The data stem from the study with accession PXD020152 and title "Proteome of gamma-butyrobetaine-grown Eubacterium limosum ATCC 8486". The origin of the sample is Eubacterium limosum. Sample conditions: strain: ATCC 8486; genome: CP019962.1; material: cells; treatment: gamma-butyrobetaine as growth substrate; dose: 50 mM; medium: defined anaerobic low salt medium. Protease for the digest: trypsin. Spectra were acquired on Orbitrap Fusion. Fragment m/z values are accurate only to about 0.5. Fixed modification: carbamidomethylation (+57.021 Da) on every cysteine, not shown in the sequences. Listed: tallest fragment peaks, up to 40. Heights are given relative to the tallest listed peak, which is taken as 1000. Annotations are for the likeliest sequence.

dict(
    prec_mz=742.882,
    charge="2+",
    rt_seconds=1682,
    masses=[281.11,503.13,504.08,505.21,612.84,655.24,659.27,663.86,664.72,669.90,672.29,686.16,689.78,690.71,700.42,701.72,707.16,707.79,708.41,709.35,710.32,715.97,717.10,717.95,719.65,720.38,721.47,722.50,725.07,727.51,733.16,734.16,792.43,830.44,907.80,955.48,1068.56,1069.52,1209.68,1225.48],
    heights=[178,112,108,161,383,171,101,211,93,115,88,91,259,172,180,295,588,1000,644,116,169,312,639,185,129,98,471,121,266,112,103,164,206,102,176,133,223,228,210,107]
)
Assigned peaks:
* 655.24 = y5
* 792.43 = y6 +H
* 1068.56 = y8 +FE
* 612.84 = y10²⁺ +GV
* 830.44 = b7
* 1209.68 = b10 +HLE
* 669.90 = b11²⁺ +E
* 734.16 = prec-H2O²⁺
Peptide: LFGVFEHHLEEK
How sure: fairly confident, 90%
Modified residues: none; Cleavages seen: 6 of 11; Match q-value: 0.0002; Precursor neutral mass: 1483.749 Da